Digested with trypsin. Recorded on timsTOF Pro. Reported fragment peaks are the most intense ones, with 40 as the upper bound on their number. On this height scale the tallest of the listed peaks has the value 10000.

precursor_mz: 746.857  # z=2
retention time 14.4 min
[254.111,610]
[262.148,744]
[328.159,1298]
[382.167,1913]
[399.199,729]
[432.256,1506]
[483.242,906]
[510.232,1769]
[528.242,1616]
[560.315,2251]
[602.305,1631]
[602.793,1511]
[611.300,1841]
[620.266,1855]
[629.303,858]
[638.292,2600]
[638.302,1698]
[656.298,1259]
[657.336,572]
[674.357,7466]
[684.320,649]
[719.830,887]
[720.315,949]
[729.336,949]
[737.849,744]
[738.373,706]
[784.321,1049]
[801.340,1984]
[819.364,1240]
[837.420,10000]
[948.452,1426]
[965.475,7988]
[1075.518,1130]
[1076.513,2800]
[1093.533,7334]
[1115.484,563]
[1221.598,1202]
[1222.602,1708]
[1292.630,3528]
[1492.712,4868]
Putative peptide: EAAQQQYNQAVSR (very strong)
PTMs: none
Intensity explained: 87%
Neutral mass: 1491.699 Da
Residues the ladder does not order: E1-A2, A10-V11, S12-R13
Assignments:
[254.111,610] b3-18
[262.148,744] y2
[328.159,1298] AQQ internal
[382.167,1913] b4-18
[399.199,729] AAQQ internal
[432.256,1506] y4
[483.242,906] y8(2+)
[510.232,1769] b5-18
[528.242,1616] b5
[560.315,2251] y5
[602.305,1631] none
[602.793,1511] y10-17(2+)
[611.300,1841] y10(2+)
[620.266,1855] none
[629.303,858] none
[638.292,2600] b6-18
[638.302,1698] y11-17(2+)
[656.298,1259] b6
[657.336,572] y6-17
[674.357,7466] y6
[684.320,649] none
[719.830,887] none
[720.315,949] none
[729.336,949] none
[737.849,744] prec-18(2+)
[738.373,706] none
[784.321,1049] none
[801.340,1984] none
[819.364,1240] b7
[837.420,10000] y7
[948.452,1426] y8-17
[965.475,7988] y8
[1075.518,1130] y9-18
[1076.513,2800] y9-17
[1093.533,7334] y9
[1115.484,563] b10-17
[1221.598,1202] y10
[1222.602,1708] y10 M+1
[1292.630,3528] y11
[1492.712,4868] prec